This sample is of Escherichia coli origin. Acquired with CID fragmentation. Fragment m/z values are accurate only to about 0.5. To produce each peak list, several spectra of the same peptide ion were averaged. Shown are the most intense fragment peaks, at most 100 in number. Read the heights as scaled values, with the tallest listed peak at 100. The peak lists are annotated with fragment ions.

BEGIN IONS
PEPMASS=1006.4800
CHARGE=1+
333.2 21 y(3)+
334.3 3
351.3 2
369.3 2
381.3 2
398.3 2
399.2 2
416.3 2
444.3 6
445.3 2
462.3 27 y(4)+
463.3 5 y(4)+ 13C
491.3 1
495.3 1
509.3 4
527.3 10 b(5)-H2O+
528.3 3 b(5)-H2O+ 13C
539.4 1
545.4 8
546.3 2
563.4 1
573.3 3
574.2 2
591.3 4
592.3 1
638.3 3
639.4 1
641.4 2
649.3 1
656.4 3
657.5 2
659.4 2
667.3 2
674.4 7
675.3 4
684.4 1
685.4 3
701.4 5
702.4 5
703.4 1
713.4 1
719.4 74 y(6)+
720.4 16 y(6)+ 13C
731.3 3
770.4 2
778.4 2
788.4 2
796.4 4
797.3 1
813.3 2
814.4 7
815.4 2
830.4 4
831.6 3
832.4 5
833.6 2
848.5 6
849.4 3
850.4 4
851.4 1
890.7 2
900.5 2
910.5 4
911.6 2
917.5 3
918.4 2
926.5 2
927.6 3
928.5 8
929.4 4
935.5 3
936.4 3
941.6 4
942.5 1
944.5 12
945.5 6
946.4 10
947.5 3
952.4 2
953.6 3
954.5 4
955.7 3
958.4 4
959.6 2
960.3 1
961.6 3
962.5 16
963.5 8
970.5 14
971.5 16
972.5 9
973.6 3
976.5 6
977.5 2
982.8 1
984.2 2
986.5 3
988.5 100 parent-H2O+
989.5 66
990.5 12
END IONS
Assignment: ASEKEEGTR
Probability correct: 99%
Runners-up: none found
PTMs: none | Intensity explained: 39% | Bond coverage: 3 of 8